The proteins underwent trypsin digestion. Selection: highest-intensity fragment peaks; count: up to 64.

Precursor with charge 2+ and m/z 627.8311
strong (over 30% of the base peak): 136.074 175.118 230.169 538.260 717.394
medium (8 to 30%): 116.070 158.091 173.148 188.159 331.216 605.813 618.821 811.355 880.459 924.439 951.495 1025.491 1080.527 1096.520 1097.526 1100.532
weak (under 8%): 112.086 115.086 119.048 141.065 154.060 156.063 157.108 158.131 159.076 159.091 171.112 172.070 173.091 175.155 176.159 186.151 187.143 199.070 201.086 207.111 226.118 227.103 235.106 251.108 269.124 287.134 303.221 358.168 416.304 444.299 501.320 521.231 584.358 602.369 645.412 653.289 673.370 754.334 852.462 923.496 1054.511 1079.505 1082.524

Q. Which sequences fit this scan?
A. (tmt)-TLGTDYAER, 0.99

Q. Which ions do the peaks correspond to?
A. {"175.12": "y1", "538.26": "y4", "653.29": "y5", "754.33": "y6", "811.36": "y7", "924.44": "y8", "331.22": "b1", "444.30": "b2", "501.32": "b3", "602.37": "b4", "717.39": "b5", "880.46": "b6", "951.50": "b7", "1080.53": "b8", "157.11": "y1-H2O", "158.09": "y1-NH3", "287.13": "y2-NH3", "358.17": "y3-NH3", "521.23": "y4-NH3", "584.36": "b4-H2O", "303.22": "a1", "416.30": "a2", "852.46": "a6", "923.50": "a7", "618.82": "parent-H2O^2", "141.07": "internal GT-H2O", "159.08": "internal GT", "171.11": "internal LG", "173.09": "internal AE-CO", "201.09": "internal AE", "207.11": "internal YA-CO", "235.11": "internal YA", "112.09": "immonium R-NH3", "136.07": "immonium Y", "230.17": "whole tag"}

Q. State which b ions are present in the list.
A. b1, b2, b3, b4, b5, b6, b7 and b8.

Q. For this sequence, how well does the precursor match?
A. The calculated m/z equals 627.8300; accordingly, the error equals +1.7 ppm.

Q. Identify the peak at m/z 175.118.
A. You are looking at y1 at m/z 175.118, which corresponds to the last residue (R), charge 1+.

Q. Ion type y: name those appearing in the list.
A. y1, y4, y5, y6, y7 and y8.